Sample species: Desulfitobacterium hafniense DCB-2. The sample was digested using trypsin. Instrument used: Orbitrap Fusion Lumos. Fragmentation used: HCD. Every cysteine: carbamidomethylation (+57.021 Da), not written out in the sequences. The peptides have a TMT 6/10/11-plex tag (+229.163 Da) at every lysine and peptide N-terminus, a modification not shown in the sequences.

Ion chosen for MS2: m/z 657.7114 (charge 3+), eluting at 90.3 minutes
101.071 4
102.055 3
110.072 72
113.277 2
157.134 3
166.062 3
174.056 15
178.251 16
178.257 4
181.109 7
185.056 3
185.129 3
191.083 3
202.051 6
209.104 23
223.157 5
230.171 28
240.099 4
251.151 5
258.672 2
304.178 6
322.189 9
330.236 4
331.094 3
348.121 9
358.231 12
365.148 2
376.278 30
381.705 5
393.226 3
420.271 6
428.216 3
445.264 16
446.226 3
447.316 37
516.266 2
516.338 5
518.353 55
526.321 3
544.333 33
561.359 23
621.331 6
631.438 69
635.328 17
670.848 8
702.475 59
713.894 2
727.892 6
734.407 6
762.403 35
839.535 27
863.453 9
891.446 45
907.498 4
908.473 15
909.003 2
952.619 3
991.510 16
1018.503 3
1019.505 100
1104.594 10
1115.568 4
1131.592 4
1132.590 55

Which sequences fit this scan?
1. QSVW(+31.99)EQIHALAAK - high

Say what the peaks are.
101.071 → immonium Q
102.055 → immonium E
110.072 → immonium H
157.134 → internal-AL-CO
181.109 → internal-HA-CO
185.129 → internal-AL
209.104 → internal-HA
223.157 → internal-IH-CO
230.171 → whole tag
251.151 → internal-IH
322.189 → internal-IHA
330.236 → a1+
348.121 → internal-W(+31.99)E
358.231 → b1+
376.278 → y1+
393.226 → internal-HALA
420.271 → y6++
445.264 → b2+
447.316 → y2+
516.338 → a3+
518.353 → y3+
526.321 → b3-H2O+
544.333 → b3+
631.438 → y4+
635.328 → b8++
670.848 → b9++
702.475 → y5+
734.407 → a4+
762.403 → b4+
839.535 → y6+
863.453 → a5+
891.446 → b5+
952.619 → y7+
991.510 → a6+
1019.505 → b6+
1104.594 → a7+
1115.568 → b7-NH3+
1132.590 → b7+

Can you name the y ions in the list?
y1, y2, y3, y4, y5, y6 and y7.

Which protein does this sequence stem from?
Glycine--tRNA ligase beta subunit (glyS, B8FUJ0), residues 221 to 233.

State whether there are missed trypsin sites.
No, none.